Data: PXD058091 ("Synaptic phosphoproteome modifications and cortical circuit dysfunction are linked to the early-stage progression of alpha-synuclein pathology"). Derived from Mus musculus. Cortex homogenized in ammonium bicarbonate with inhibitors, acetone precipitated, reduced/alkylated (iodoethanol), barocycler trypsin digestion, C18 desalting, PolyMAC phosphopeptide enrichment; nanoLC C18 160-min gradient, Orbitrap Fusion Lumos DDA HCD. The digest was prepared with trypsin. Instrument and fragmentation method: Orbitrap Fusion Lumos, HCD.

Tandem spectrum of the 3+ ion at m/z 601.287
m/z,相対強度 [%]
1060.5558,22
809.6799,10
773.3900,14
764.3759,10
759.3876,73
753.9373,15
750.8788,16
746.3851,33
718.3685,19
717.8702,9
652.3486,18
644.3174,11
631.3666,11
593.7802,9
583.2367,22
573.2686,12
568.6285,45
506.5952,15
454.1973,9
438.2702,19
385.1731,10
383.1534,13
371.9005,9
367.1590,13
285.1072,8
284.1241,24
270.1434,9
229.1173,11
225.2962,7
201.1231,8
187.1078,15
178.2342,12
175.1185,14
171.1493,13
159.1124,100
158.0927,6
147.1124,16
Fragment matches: 147.1124 (y1), 159.1124 (a2), 187.1078 (b2), 201.1231 (DI-28 internal), 229.1173 (DI internal), 270.1434 (b3-98), 568.6285 (p-98^3), 631.3666 (y5), 652.3486 (y10^2), 717.8702 (y11^2), 746.3851 (y6), 759.3876 (y12-98^2), 1060.5558 (y8)
Peptide call: SVT(+79.97)MDKWKDIELEK
Estimated confidence: 0.98
Modified residues: phosphorylation on T3
Calculated monoisotopic mass: 1800.8369 Da
Matched intensity: 54%
Protein: ADP-ribosylation factor GTPase-activating protein 1 (Arfgap1, Q9EPJ9)
Location: 61-74
Order not fixed by the main ion series: S1-V2, D5-K6, W7-K8, I10-E13